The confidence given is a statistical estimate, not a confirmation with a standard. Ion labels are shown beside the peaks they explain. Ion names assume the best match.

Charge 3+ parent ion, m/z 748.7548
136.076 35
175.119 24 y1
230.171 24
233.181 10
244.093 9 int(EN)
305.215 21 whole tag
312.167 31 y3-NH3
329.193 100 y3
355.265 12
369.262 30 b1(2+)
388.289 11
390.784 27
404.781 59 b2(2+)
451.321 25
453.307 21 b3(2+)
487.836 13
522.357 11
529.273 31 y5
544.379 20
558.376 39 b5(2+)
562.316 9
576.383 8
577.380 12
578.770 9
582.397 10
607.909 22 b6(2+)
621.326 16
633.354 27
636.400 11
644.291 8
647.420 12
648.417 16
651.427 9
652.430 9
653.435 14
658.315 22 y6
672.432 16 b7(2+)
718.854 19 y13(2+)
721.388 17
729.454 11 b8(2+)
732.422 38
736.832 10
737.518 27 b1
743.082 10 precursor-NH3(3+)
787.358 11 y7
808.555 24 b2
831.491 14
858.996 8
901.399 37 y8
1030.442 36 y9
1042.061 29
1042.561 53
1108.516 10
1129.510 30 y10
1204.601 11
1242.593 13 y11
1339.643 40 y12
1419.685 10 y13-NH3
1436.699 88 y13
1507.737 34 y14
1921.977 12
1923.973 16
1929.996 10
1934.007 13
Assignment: (+304.21)-K(+304.21)APPLVENEEAEPGR
ID confidence: confident, 99%
Modifications: a TMTpro tag on the N-terminus and a TMTpro tag on K1
Calculated mass: 2243.2407 Da
Cleavages seen: 12 of 14
Protein: PDZ domain-containing protein GIPC1 (GIPC1, O14908)
Location: 10-24

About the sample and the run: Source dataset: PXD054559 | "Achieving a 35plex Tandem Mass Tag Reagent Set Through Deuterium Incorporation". Sample origin: Homo sapiens. Recorded for this sample: material: cells. Enzyme used for proteolysis: trypsin. The fragmentation method was HCD.